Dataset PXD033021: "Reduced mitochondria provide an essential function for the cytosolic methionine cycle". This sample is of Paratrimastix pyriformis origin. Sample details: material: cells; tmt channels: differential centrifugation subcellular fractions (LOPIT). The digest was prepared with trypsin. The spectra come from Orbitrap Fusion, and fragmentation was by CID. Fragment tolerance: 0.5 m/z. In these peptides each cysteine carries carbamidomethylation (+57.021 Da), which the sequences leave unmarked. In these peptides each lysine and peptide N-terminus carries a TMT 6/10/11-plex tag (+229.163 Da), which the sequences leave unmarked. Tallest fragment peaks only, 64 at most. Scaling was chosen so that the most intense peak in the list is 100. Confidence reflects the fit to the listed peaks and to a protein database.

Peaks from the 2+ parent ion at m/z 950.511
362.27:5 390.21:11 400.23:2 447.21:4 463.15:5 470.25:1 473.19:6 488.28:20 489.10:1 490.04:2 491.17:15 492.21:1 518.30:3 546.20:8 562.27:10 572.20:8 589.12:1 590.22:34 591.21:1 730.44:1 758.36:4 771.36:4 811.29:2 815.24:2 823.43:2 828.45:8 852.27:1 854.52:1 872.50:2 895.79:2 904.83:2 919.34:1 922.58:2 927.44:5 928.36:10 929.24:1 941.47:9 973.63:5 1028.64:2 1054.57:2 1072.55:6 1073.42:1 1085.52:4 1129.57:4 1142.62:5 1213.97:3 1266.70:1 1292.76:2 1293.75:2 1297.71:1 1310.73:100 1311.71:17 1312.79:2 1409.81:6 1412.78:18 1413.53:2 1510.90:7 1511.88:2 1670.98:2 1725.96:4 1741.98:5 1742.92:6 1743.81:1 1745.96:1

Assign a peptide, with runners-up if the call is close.
CTVPAGGTVGPADVTLR
Reliability: 0.99

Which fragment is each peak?
362.27 a1 | 390.21 b1 | 463.15 a2 | 473.19 b2-H2O | 488.28 y4 | 489.10 y4 isotope | 491.17 b2 | 492.21 b2 isotope | 562.27 a3 | 590.22 b3 | 591.21 b3 isotope | 758.36 b5 | 771.36 y7 | 828.45 y8 | 872.50 b7 | 927.44 y9 | 941.47 precursor-H2O 2+ | 973.63 b8 | 1054.57 b9-H2O | 1072.55 b9 | 1073.42 b9 isotope | 1085.52 y11 | 1129.57 b10 | 1142.62 y12 | 1292.76 y14-H2O | 1297.71 b12 | 1310.73 y14 | 1311.71 y14 isotope | 1409.81 y15 | 1412.78 b13 | 1510.90 y16 | 1725.96 b16

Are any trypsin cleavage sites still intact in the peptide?
No, none.

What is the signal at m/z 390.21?
The ion observed at m/z 390.21 is b1. It represents the first residue (C), charge 1+.

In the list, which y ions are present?
y4, y7, y8, y9, y11, y12, y14, y15 and y16.